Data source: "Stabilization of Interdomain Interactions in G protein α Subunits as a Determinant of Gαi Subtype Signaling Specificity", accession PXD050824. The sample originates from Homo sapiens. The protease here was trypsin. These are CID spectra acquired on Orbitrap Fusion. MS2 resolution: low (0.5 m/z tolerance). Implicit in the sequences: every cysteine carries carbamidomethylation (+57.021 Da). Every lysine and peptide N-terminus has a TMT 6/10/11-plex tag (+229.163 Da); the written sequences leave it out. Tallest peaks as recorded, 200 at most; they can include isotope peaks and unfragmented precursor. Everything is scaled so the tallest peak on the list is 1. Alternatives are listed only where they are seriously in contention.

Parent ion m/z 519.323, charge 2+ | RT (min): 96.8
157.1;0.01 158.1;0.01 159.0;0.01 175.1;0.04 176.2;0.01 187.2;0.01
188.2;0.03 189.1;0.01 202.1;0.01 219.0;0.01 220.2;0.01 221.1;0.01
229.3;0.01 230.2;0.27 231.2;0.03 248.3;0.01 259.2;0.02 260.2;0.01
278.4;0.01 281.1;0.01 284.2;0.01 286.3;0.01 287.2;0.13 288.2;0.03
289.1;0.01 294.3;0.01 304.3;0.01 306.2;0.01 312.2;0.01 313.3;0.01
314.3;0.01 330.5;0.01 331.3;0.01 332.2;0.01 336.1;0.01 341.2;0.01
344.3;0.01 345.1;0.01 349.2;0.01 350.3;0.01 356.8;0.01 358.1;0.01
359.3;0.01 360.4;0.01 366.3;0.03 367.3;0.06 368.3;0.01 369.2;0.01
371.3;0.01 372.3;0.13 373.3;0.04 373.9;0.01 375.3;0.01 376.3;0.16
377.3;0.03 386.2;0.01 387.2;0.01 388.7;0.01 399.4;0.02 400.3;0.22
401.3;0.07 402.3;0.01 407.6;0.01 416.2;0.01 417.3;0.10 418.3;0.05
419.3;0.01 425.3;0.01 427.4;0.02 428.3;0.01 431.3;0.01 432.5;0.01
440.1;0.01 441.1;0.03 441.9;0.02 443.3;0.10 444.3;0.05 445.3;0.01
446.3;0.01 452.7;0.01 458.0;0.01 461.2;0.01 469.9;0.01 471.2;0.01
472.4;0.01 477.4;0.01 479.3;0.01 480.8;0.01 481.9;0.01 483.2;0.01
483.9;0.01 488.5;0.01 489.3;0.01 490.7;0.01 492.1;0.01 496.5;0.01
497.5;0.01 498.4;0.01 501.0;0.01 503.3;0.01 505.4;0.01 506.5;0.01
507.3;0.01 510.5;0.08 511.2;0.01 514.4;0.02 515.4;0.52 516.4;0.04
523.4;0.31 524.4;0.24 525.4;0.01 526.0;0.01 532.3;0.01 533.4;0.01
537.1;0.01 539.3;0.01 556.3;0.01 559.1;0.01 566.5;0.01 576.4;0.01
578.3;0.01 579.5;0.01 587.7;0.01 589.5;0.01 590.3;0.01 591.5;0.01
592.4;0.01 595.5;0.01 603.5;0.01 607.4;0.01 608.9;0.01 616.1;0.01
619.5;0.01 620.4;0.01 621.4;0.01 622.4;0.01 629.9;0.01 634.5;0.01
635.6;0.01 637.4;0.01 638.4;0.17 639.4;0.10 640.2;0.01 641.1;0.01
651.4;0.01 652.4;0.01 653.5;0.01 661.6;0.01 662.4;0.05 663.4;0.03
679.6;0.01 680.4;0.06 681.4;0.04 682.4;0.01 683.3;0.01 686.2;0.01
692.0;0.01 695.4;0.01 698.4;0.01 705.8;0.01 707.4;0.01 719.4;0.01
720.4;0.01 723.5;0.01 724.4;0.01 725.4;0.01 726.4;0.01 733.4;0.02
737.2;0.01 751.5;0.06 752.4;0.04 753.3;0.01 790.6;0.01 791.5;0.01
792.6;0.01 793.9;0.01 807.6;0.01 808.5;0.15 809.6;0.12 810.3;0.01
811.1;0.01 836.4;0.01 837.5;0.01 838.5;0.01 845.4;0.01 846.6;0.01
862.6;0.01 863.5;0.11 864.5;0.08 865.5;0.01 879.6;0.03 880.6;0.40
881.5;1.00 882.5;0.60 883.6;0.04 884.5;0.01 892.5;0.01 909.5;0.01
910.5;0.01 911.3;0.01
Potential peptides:
1. GLNIVHR	90%
PTMs: only the fixed ones
Elemental formula: C43[13C]4H81N14[15N]O11
Matched intensity: 24%
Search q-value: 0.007
From protein: Testis-expressed protein 30 (TEX30, Q5JUR7)
Location: 68-74
Organism: Homo sapiens
Neutral mass: 1036.631 Da
Residues the ladder does not order: I4-H6
Peaks accounted for: [(524.4, "y(4)"), (400.3, "b(2)"), (638.4, "y(5)"), (376.3, "y(6)²⁺"), (287.2, "b(1)"), (372.3, "a(2)"), (863.5, "b(6)"), (864.5, "b(6) isotope"), (510.5, "precursor-H2O²⁺"), (401.3, "b(2) isotope"), (751.5, "y(6)"), (175.1, "y(1)"), (752.4, "y(6) isotope"), (514.4, "b(3)"), (259.2, "a(1)"), (525.4, "y(4) isotope")]